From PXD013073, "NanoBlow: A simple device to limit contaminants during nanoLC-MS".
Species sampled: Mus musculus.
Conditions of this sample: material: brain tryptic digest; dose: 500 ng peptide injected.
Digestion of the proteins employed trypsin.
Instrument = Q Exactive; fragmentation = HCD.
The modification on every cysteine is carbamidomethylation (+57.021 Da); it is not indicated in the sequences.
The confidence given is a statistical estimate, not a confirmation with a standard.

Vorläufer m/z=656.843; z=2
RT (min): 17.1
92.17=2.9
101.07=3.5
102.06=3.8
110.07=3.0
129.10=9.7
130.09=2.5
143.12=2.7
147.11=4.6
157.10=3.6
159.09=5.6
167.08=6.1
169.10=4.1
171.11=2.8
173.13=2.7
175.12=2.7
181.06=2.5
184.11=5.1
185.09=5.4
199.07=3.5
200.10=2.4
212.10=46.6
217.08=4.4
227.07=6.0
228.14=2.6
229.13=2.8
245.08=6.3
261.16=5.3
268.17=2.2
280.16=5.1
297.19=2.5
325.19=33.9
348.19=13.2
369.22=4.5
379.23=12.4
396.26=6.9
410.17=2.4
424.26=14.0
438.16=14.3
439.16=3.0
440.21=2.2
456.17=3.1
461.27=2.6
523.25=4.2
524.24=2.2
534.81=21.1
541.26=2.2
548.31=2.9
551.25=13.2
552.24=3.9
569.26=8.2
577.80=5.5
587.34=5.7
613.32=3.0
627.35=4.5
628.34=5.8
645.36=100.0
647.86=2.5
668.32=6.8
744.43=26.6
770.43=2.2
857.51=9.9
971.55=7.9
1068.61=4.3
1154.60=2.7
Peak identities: 147.11: y1+; 261.16: y2+; 348.19: y3+; 461.27: y4+; 548.31: y5+; 645.36: y6+; 744.43: y7+; 857.51: y8+; 971.55: y9+; 1068.61: y10+; 534.81: y10++; 245.08: b2+; 456.17: b4+; 569.26: b5+; 668.32: b6+; 129.10: y1-H2O+; 130.09: y1-NH3+; 627.35: y6-H2O+; 628.34: y6-NH3+; 227.07: b2-H2O+; 438.16: b4-H2O+; 551.25: b5-H2O+; 102.06: a1+; 217.08: a2+; 541.26: a5+; 157.10: PS-CO internal; 167.08: PS-H2O internal; 184.11: PN-CO internal; 185.09: PS internal; 212.10: PN internal; 228.14: NL internal; 325.19: PNL internal; 424.26: PNLV internal; 440.21: DPNL internal
Sequence: EDPNLVPSISNK (99%)
Modifications: none
Chemical formula: C56H93N15O21
Calculated mass: 1311.6670 Da
Explained intensity: 78%
Bond coverage: 10 of 11
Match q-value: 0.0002
Measured neutral mass: 1311.671 Da
Order not fixed by the main ion series: E1-D2